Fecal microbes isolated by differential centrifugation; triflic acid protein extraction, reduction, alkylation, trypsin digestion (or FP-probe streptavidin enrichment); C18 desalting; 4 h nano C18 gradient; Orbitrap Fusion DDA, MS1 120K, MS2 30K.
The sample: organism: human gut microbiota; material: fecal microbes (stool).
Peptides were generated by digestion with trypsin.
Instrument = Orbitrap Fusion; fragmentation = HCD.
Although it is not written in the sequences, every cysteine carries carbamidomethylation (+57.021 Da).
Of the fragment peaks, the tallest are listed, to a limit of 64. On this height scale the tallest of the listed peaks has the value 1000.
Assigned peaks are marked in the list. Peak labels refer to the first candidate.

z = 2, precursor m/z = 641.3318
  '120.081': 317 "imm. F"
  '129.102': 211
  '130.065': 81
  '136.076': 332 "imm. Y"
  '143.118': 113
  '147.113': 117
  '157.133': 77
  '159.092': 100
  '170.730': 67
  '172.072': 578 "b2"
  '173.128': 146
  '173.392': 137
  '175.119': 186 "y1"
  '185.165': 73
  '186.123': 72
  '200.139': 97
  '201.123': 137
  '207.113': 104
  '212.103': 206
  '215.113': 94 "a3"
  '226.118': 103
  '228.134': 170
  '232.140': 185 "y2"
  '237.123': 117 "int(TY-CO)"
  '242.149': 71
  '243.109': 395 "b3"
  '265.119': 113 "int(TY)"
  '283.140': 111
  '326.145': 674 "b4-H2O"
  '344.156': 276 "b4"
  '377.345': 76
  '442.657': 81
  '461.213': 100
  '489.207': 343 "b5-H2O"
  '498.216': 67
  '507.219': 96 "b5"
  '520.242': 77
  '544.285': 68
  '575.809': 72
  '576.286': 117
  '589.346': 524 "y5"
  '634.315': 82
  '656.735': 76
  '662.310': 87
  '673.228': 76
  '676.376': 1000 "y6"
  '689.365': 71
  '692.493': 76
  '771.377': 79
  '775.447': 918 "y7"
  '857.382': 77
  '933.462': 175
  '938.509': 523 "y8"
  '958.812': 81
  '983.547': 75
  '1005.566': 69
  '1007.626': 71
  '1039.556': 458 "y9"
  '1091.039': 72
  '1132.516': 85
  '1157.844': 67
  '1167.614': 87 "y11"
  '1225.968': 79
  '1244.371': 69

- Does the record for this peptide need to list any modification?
  Modified: yes (carbamylation on the N-terminus).

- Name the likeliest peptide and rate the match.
  * [+43.0058]-AGATYVSPFLGR - 90%

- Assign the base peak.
  At m/z 676.376: y6, corresponding to the last 6 residues (SPFLGR), charge 1+.